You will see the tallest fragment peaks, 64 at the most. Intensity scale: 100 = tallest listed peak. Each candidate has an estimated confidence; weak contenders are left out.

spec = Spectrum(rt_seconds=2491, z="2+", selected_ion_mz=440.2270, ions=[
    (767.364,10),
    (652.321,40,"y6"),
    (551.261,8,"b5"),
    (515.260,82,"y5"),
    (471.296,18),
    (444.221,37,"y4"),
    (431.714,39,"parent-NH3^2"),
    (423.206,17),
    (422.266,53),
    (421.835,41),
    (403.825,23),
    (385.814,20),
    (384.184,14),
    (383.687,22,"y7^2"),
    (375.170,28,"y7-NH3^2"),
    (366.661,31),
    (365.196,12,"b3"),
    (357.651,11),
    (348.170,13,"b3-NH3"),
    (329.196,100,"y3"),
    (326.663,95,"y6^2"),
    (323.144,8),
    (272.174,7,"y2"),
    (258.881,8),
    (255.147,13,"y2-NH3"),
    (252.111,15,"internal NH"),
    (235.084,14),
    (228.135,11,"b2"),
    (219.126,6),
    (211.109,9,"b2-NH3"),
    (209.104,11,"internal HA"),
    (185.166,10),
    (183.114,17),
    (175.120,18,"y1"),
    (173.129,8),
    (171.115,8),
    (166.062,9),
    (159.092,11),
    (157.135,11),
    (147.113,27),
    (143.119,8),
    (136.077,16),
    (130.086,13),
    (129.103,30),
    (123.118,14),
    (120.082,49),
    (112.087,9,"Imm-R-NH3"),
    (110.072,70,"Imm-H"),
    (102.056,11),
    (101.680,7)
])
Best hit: LNHADGPR, probability 99%
PTMs: none | Theoretical neutral mass: 878.4359 Da | Explained intensity: 55% | Taxon: Saccharomyces cerevisiae | Precursor neutral mass: 878.439 Da | Residues whose order the peaks leave open: none

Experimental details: Material from Saccharomyces cerevisiae was analysed. Conditions of this sample: material: mitochondria; genotype: fmp40 deletion; method: Orbitrap Exploris 480, DDA positive mode. The protease here was trypsin. Fragmentation mode: HCD.